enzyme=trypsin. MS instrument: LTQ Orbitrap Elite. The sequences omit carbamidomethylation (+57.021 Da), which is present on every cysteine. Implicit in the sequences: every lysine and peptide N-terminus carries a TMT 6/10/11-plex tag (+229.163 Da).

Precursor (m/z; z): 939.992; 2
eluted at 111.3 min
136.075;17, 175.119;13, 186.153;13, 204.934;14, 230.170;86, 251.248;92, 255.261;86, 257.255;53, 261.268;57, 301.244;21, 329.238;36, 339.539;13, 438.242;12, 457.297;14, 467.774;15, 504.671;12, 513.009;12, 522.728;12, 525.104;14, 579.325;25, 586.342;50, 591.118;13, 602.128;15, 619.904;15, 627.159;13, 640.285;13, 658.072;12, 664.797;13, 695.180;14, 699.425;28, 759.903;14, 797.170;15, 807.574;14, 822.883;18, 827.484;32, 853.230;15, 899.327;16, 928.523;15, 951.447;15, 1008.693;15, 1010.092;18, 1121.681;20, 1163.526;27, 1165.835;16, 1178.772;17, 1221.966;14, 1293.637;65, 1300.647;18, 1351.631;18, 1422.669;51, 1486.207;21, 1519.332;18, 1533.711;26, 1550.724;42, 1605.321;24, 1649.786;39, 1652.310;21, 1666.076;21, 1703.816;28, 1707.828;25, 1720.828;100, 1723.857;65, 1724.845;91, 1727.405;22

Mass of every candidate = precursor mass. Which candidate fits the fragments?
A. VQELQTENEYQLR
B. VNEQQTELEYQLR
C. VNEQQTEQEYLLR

A

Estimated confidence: confident
Matched peaks: 230.170 (cleaved tag), 1293.637 (y10), 1422.669 (y11), 586.342 (b3), 1550.724 (y12), 329.238 (b1), 827.484 (b5), 699.425 (b4), 1163.526 (y9-NH3), 1533.711 (y12-NH3), 579.325 (y4), 301.244 (a1), 1300.647 (b9), 136.075 (immonium Y), 951.447 (y7), 928.523 (b6), 457.297 (b2), 175.119 (y1)